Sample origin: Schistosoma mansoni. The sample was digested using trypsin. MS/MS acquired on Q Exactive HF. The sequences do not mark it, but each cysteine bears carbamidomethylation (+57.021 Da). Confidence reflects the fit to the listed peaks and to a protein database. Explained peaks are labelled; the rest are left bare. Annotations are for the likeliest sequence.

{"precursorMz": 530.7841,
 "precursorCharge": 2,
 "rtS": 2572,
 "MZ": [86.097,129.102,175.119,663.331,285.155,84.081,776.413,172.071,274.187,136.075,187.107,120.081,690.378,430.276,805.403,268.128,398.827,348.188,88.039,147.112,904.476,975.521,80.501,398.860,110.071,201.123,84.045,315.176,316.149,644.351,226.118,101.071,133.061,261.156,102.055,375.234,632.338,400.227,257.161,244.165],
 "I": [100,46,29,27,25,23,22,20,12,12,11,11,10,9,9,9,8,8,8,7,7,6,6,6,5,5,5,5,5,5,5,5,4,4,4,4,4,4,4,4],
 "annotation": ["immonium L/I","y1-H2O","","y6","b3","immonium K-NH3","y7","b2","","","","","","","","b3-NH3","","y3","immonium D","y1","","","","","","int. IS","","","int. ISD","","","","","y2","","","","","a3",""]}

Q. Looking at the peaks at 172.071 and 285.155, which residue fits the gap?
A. The distance between the peaks is 113.084, which fits the residue mass of leucine or isoleucine (L/I), 113.084.

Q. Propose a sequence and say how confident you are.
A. NGLISDLSNK, very strong, 99%